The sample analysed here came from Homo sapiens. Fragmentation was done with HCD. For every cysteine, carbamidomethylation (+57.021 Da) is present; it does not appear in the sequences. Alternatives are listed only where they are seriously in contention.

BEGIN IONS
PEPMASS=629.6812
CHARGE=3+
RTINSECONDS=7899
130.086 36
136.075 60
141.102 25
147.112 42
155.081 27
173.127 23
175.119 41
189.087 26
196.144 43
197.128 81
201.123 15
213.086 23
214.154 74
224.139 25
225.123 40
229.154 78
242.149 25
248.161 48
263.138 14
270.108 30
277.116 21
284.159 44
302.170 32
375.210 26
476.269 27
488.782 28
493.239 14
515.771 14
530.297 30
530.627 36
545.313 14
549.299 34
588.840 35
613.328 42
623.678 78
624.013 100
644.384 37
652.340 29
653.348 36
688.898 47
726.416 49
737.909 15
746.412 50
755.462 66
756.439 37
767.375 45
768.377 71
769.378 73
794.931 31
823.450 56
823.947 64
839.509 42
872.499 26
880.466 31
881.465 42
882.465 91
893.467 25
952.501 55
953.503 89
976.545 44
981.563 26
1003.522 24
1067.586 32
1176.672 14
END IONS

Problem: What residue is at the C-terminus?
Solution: Lysine [K].

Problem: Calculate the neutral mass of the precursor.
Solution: 1886.022 Da, the result of (m/z minus 1.00728) times 3.

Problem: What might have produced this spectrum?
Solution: QLGPDSLTVHLIHEVTK, secure

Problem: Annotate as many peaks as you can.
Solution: y1-NH3+ (130.086); y1+ (147.112); a2+ (214.154); b2-H2O+ (224.139); b2-NH3+ (225.123); b2+ (242.149); y2+ (248.161); int. GPD (270.108); int. SLT-H2O (284.159); int. SLT (302.170); y4+ (476.269); y8++ (488.782); b5-H2O+ (493.239); b10-H2O++ (515.771); y14+++ (530.297); y14+++ 13C (530.627); y15+++ (549.299); y10++ (588.840); y5+ (613.328); precursor-H2O+++ (623.678); precursor-NH3+++ (624.013); y12++ (688.898); y6+ (726.416); y13-NH3++ (737.909); y13++ (746.412); y14++ (794.931); y15++ (823.450); y15++ 13C (823.947); y7+ (839.509); b9-H2O+ (893.467); y8+ (976.545); y10+ (1176.672)